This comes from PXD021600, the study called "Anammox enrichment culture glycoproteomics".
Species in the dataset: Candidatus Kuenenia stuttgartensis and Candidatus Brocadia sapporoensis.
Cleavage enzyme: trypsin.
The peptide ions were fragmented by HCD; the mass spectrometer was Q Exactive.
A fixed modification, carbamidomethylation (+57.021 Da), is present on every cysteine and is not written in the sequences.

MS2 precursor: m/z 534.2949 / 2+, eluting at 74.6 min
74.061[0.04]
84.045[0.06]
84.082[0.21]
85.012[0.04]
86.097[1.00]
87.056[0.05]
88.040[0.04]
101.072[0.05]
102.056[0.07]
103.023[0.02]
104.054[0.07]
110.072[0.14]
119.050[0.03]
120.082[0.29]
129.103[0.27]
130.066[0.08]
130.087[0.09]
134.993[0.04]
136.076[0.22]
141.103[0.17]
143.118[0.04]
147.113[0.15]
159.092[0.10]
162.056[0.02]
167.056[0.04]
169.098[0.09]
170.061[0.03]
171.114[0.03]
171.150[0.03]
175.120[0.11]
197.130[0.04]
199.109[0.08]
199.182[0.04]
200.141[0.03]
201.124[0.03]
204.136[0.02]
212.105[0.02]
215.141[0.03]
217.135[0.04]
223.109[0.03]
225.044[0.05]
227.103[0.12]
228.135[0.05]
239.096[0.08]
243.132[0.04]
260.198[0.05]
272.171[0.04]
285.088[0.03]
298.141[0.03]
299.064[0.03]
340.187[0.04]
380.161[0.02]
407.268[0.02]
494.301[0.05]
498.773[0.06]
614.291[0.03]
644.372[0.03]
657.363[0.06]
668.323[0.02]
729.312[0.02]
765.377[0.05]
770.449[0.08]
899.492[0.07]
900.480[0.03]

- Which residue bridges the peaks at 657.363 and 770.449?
  Gap of 113.086 observed, consistent with residue mass 113.084 for leucine or isoleucine (L/I).

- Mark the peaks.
  * 147.113 = y1 +K
* 260.198 = y2 +L
* 407.268 = y3 +F
* 494.301 = y4 +S
* 657.363 = y5 +Y
* 770.449 = y6 +L
* 899.492 = y7 +E
* 498.773 = y8^2 +P
* 169.098 = b2 +AP
* 298.141 = b3 +E
* 129.103 = y1-18
* 130.087 = y1-17
* 141.103 = a2
* 199.109 = int. PE-28
* 227.103 = int. PE
* 340.187 = int. PEL
* 84.045 = E-18 immonium
* 84.082 = K-17 immonium
* 86.097 = L/I immonium
* 102.056 = E immonium
* 120.082 = F immonium
* 136.076 = Y immonium

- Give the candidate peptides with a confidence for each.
  1) APELYSFLK	99%